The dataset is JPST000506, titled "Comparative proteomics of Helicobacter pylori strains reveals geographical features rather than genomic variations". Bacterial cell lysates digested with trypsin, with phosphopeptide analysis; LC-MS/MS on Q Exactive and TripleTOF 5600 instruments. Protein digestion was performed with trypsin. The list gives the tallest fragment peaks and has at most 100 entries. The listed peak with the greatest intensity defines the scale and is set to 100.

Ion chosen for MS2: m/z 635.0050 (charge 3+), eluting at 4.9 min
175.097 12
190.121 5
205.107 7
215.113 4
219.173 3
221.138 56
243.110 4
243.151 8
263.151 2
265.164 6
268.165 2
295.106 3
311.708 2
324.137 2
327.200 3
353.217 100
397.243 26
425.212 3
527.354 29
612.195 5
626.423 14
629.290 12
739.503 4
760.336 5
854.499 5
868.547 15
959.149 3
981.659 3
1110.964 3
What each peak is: y5 = 527.354, y8 = 868.547, y6 = 626.423, b6 = 629.290, b7 = 760.336, a2 = 215.113, b2 = 243.110, y7 = 739.503, b4-18 = 425.212, int PIG = 268.165
Peptide candidates:
1) [Carbamidomethyl]-NASIGEMFQELVPIGIK, probability 0.35
2) anything else, probability 0.65
Precursor neutral mass: 1901.993 Da